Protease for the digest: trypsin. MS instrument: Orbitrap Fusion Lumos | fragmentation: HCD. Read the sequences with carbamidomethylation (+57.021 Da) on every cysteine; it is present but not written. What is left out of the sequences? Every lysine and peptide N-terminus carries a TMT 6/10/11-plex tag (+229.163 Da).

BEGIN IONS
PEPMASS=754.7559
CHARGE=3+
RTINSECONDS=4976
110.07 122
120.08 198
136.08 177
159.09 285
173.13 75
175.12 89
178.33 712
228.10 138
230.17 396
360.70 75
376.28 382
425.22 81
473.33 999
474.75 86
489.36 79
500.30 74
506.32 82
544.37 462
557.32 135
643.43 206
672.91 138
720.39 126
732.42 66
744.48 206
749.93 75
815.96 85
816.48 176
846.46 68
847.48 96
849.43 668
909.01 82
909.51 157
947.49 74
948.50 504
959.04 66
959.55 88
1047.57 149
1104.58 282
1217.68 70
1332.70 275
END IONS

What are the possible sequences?
AQAGYEVVGLDWTVAPK (0.99)

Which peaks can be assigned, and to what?
136.08 -> Imm-Y, 159.09 -> Imm-W, 230.17 -> whole tag, 376.28 -> y1, 473.33 -> y2, 500.30 -> b3, 544.37 -> y3, 557.32 -> b4, 643.43 -> y4, 720.39 -> b5, 744.48 -> y5, 849.43 -> b6, 948.50 -> b7, 1047.57 -> b8, 1104.58 -> b9, 1217.68 -> b10, 1332.70 -> b11

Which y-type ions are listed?
y1, y2, y3, y4 and y5.

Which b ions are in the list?
b3, b4, b5, b6, b7, b8, b9, b10 and b11.